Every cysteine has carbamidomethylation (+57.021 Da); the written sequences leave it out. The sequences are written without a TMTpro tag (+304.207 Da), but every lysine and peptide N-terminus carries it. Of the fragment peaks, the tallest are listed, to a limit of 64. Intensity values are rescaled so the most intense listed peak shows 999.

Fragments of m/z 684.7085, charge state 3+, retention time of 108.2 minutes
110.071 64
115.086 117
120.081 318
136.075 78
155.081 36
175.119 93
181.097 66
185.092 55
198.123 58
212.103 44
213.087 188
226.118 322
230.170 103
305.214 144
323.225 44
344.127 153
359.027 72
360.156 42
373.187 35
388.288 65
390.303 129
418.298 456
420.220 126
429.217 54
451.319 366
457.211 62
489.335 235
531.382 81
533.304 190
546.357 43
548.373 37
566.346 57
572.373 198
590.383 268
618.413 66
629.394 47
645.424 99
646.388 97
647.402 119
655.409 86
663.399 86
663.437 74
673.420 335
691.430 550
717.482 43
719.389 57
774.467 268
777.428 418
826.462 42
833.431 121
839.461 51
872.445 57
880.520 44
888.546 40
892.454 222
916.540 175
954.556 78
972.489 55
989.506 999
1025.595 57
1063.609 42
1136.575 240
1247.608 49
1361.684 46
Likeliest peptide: IATTPQFPDMILSASR (99%)
Molecular formula: C85[13C]7H151N21[15N]2O27S
Calculated mass: 2051.1046 Da
Mass error: -0.5 ppm
Matched intensity: 71%
Bond coverage: 12 of 15
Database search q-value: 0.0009
Protein: Small ribosomal subunit protein RACK1 (Rack1, P68040)
Specificity: one end was not made by the enzyme
Fragment annotation: F immonium at 120.081, y1 at 175.119, internal PD-CO at 185.092, internal PQ-CO at 198.123, internal PD at 213.087, internal PQ at 226.118, tag ion at 305.214, internal PDM at 344.127, internal FPD at 360.156, internal PQF at 373.187, a1 at 390.303, b1 at 418.298, y4 at 420.220, internal PDMI at 457.211, b2 at 489.335, y5 at 533.304, b3-H2O at 572.373, b3 at 590.383, y6 at 646.388, a4 at 663.437, b4-H2O at 673.420, b4 at 691.430, y7 at 777.428, a6 at 888.546, y8 at 892.454, b6 at 916.540, y9-NH3 at 972.489, y9 at 989.506, b7 at 1063.609, y10 at 1136.575, y11-NH3 at 1247.608, y12 at 1361.684

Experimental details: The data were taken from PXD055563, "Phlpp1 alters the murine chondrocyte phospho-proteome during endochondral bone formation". Species sampled: Mus musculus. Experimental condition: material: chondrocytes; extract: total protein (unenriched); fraction: 01. Digestion enzyme: trypsin. The measurements were made on Orbitrap Fusion Lumos.